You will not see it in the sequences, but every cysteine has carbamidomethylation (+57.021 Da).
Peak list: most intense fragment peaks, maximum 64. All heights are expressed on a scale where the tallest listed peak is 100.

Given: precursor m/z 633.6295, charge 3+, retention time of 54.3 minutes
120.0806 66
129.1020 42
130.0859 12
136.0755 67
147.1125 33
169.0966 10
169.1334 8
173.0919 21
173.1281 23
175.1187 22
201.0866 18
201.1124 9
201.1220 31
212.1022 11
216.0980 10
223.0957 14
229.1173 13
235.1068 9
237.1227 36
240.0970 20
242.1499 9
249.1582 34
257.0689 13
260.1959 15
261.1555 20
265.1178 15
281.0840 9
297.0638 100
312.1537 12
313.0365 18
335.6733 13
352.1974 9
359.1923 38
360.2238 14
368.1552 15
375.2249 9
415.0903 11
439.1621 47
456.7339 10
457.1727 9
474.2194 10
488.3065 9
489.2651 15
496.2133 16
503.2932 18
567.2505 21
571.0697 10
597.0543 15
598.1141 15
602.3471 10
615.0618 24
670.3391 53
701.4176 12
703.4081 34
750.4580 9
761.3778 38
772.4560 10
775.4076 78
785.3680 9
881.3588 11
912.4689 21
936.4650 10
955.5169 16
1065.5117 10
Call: ITHPTDTSNFDPVDPDK
Reliability: strong, 90%
Elemental formula: C82H123N21O31 | Precursor mass error: -1.4 ppm | From protein: Serine/threonine-protein kinase LATS1 (LATS1, O95835) | Protein's organism: Homo sapiens | Observed mass: 1897.867 Da
Peak labels: Imm-F (120.0806), y1-H2O (129.1020), y1-NH3 (130.0859), y1 (147.1125), y6^2 (335.6733), b3 (352.1974), y3 (359.1923), y4 (474.2194), y6 (670.3391), y7 (785.3680)

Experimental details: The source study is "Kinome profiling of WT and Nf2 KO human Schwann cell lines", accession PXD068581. Origin (species): Homo sapiens. Recorded for this sample: strain: hTERT ipn02.3 2lambda Schwann cell line; material: cultured Schwann cells; genotype: NF2 knockout; clone: NF2 knockout clone 3; medium: DMEM with 10% fetal bovine serum; extract: multiplexed kinase inhibitor bead (MIB) enrichment. The sample was digested using trypsin. The fragmentation method was HCD, and the measurements were made on Q Exactive HF.